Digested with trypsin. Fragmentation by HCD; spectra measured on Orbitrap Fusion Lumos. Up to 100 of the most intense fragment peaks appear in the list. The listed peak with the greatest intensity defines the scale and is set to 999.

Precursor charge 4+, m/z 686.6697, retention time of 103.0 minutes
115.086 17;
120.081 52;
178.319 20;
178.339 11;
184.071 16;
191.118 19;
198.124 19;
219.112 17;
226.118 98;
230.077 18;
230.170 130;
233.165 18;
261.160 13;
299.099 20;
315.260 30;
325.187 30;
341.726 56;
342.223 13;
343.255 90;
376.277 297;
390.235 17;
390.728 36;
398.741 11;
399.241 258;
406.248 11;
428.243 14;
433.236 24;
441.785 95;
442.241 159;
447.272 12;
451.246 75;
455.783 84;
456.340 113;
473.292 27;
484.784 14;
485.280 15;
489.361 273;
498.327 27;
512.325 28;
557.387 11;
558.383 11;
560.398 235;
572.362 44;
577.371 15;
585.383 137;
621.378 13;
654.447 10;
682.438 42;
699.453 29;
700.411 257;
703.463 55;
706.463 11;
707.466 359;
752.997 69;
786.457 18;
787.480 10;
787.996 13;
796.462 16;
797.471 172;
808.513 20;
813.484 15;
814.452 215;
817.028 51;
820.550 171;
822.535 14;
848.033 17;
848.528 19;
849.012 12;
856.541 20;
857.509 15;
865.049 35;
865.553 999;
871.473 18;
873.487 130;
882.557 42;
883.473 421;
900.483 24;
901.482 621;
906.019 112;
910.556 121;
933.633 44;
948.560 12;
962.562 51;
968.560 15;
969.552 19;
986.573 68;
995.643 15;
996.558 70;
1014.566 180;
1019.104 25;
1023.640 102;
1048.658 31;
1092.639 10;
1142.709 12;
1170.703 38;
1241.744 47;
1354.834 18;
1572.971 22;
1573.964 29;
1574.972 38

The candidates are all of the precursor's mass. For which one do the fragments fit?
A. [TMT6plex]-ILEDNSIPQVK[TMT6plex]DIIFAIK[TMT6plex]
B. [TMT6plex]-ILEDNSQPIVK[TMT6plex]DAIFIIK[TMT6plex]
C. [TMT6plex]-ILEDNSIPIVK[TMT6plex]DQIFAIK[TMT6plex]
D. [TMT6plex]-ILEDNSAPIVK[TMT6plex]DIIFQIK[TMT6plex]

Choose A, [TMT6plex]-ILEDNSIPQVK[TMT6plex]DIIFAIK[TMT6plex]. The matched b and y ions number 23 for A, 13 for B, 18 for C and 8 for D.

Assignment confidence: almost certain
Marked peaks: {"865.553": "y11(2+)", "901.482": "b6", "883.473": "b6-H2O", "707.466": "y4", "376.277": "y1", "489.361": "y2", "700.411": "b4", "560.398": "y3", "814.452": "b5", "1014.566": "b7", "797.471": "internal PQVK[TMT6plex]D", "820.550": "y5", "585.383": "b3", "873.487": "a6", "230.170": "intact tag", "910.556": "internal PQVK[TMT6plex]DI", "456.340": "b2", "906.019": "b12(2+)", "226.118": "internal PQ", "343.255": "b1", "996.558": "b7-H2O", "752.997": "y9(2+)", "986.573": "a7", "703.463": "y8(2+)", "120.081": "imm. F", "962.562": "b13(2+)", "817.028": "y10(2+)", "933.633": "y6", "572.362": "internal VK[TMT6plex]D", "1048.658": "y7", "315.260": "a1", "325.187": "internal PQV", "473.292": "internal K[TMT6plex]D", "1019.104": "b14(2+)", "808.513": "y10-NH3(2+)", "856.541": "y11-H2O(2+)", "191.118": "internal FA-CO", "198.124": "internal PQ-CO", "233.165": "internal IF-CO", "786.457": "a5", "230.077": "internal DN", "219.112": "internal FA", "577.371": "y11(3+)", "261.160": "internal IF", "557.387": "a3", "1092.639": "b15(2+)"}